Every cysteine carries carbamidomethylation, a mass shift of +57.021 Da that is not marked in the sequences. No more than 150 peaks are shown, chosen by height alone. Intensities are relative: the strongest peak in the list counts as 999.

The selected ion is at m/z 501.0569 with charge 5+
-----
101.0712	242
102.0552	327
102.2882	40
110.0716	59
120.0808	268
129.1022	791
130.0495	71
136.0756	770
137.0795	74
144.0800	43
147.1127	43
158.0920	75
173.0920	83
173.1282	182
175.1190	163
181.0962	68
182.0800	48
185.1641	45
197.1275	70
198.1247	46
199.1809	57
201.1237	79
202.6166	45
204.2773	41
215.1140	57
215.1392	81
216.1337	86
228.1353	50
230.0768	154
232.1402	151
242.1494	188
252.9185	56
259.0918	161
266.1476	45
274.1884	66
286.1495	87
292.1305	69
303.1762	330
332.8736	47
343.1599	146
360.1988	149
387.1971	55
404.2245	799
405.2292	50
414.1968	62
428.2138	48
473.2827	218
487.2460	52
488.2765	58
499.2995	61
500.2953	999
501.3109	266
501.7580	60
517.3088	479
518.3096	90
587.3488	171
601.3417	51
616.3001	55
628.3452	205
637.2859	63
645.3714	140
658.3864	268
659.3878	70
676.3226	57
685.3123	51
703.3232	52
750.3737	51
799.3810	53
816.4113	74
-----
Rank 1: SKAEAESLYQSKYEELQITAGR, 98%
PTMs: none | Formula: C108H173N29O39 | Matched intensity: 56% | Bonds covered: 11 of 21 | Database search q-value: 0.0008 | Measured neutral mass: 2500.248 Da
Ion assignments:
| m/z | ion |
|---|---|
| 175.12 | y1 |
| 232.14 | y2 |
| 303.18 | y3 |
| 404.22 | y4 |
| 202.62 | y4²⁺ |
| 517.31 | y5 |
| 645.37 | y6 |
| 216.13 | b2 |
| 487.25 | b5 |
| 616.30 | b6 |
| 703.32 | b7 |
| 816.41 | b8 |
| 158.09 | y1-NH3 |
| 215.11 | y2-NH3 |
| 286.15 | y3-NH3 |
| 387.20 | y4-NH3 |
| 499.30 | y5-H2O |
| 628.35 | y6-NH3 |
| 198.12 | b2-H2O |
| 685.31 | b7-H2O |
| 343.16 | b7-H2O²⁺ |
| 799.38 | b8-NH3 |
| 173.09 | int. TA |
| 173.13 | int. SL-CO |
| 197.13 | int. IT-H2O |
| 201.12 | int. SL |
| 215.14 | int. IT |
| 242.15 | int. LQ |
| 259.09 | int. EE |
| 292.13 | int. YQ |
| 101.07 | imm Q |
| 102.06 | imm E |
| 136.08 | imm Y |
| 137.08 | imm Y M+1 |
| 405.23 | y4 M+1 |
| 518.31 | y5 M+1 |

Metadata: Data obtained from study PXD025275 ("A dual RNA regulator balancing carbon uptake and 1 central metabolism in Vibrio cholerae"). The sample analysed here came from Vibrio cholerae O1 biovar El Tor str. N16961. Sample details: material: cell lysate immunoprecipitate; genotype: wild type with SPA-tagged vcdP over-expression plasmid; treatment: anti-FLAG pull-down; medium: LB; time: mid-log phase. Protease for the digest: trypsin. Which instrument and fragmentation? Q Exactive Plus and HCD.